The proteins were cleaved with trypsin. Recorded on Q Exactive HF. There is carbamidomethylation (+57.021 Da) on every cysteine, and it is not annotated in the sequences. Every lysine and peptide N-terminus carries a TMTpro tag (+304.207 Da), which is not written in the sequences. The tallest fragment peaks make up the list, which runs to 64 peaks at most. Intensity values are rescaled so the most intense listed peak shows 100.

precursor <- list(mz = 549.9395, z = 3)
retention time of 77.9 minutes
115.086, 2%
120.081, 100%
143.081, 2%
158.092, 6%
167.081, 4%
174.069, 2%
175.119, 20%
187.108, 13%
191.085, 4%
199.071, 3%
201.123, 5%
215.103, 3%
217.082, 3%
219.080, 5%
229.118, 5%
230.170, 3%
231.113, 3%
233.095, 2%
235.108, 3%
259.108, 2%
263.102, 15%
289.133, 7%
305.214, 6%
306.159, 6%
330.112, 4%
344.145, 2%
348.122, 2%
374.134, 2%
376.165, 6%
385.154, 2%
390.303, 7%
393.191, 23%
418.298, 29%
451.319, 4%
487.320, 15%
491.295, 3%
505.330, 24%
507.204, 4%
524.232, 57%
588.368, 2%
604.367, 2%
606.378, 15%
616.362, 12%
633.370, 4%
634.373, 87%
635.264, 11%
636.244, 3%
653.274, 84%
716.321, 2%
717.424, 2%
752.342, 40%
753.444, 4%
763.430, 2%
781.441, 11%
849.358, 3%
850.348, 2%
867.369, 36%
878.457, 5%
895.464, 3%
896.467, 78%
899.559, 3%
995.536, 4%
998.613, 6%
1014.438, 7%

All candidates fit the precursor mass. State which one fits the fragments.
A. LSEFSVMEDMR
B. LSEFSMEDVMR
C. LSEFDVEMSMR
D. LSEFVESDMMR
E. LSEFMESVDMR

LSEFDVEMSMR, listed as C.

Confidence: high
Ions assigned: 120.081 imm F; 158.092 y1-NH3; 175.119 y1; 187.108 internal-DV-CO; 191.085 internal-MS-CO; 199.071 internal-SE-H2O; 201.123 internal-VE-CO; 215.103 internal-DV; 217.082 internal-SE; 219.080 internal-MS; 229.118 internal-VE; 235.108 internal-FD-CO; 263.102 internal-FD; 289.133 y2-NH3; 305.214 intact tag; 306.159 y2; 330.112 internal-EMS-H2O; 344.145 internal-DVE; 348.122 internal-EMS; 376.165 y3-NH3; 390.303 a1; 393.191 y3; 418.298 b1; 487.320 b2-H2O; 505.330 b2; 507.204 y4-NH3; 524.232 y4; 606.378 a3; 616.362 b3-H2O; 634.373 b3; 635.264 y5-H2O; 636.244 y5-NH3; 653.274 y5; 752.342 y6; 753.444 a4; 763.430 b4-H2O; 781.441 b4; 849.358 y7-H2O; 850.348 y7-NH3; 867.369 y7; 878.457 b5-H2O; 896.467 b5; 995.536 b6; 1014.438 y8